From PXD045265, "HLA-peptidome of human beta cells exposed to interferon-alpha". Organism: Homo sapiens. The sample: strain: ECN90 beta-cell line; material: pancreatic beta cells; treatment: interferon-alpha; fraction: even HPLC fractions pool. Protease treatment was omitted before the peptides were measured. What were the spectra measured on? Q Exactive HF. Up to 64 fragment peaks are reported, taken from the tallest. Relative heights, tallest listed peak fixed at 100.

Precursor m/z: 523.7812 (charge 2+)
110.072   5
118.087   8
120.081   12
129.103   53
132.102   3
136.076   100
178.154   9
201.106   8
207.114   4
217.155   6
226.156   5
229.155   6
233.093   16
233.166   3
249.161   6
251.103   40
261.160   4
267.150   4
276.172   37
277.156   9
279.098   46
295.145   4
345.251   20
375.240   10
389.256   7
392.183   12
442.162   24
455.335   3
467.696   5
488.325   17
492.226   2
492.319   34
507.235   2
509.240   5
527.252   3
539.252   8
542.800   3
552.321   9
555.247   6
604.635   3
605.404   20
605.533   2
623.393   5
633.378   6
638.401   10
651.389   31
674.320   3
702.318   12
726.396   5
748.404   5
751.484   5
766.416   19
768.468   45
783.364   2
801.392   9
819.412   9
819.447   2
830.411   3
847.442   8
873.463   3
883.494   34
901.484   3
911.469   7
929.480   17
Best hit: YDYLFKVV (99%)
Molecular formula: C53H75N9O13; Backbone bonds with an ion: 7 of 7; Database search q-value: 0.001; Measured neutral mass: 1045.548 Da; Stretches of unproven order: none
Assignments: 118.087 (y1); 217.155 (y2); 345.251 (y3); 492.319 (y4); 605.404 (y5); 768.468 (y6); 883.494 (y7); 279.098 (b2); 442.162 (b3); 555.247 (b4); 702.318 (b5); 830.411 (b6); 929.480 (b7); 911.469 (b7-H2O); 251.103 (a2); 527.252 (a4); 674.320 (a5); 901.484 (a7); 233.166 (int LF-CO); 249.161 (int YL-CO); 261.160 (int LF); 276.172 (int FK); 277.156 (int YL); 375.240 (int FKV); 389.256 (int LFK); 392.183 (int DYL); 488.325 (int LFKV); 539.252 (int DYLF); 552.321 (int YLFK); 120.081 (imm F); 136.076 (imm Y)